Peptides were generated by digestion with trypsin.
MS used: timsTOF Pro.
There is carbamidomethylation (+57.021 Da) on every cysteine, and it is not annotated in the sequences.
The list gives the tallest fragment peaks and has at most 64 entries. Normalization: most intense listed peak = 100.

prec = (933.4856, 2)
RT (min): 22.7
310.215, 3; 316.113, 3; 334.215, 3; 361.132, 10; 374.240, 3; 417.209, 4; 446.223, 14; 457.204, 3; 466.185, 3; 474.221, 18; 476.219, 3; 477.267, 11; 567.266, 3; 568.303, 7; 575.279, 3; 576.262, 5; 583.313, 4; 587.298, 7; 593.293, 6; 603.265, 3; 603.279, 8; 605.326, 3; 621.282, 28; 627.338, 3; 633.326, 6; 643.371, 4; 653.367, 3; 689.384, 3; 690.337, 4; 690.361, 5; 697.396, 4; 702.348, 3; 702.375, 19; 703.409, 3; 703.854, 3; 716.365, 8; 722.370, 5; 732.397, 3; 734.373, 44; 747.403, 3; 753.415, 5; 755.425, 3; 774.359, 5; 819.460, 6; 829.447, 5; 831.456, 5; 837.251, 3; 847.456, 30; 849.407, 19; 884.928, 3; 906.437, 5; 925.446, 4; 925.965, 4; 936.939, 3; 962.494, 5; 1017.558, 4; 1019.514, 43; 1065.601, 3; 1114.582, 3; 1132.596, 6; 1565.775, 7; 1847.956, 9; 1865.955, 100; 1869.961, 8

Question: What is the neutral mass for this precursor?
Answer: 1864.957 Da, the result of (m/z minus 1.00728) times 2.

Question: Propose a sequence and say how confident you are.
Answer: GTSDIFLLGIM[+15.9949]PQGSSVK
Assignment confidence: 99%

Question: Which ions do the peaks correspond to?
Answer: b4 at 361.132; internal IFL at 374.240; a5 at 446.223; internal PQGSS at 457.204; b5 at 474.221; y5 at 477.267; a6 at 593.293; b6-H2O at 603.279; y6 at 605.326; b6 at 621.282; y7 at 702.375; b7-H2O at 716.365; b7 at 734.373; y14++ at 753.415; a8 at 819.460; b8-H2O at 829.447; b8 at 847.456; y8 at 849.407; y9 at 962.494; b10 at 1017.558; y10 at 1019.514; y11-H2O at 1114.582; y11 at 1132.596; precursor at 1865.955

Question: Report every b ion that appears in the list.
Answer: b4, b5, b6, b7, b8 and b10.

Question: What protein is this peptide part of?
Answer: HlyD family efflux transporter periplasmic adaptor subunit (Amuc_0694, B2UPZ6), residues 46 to 63.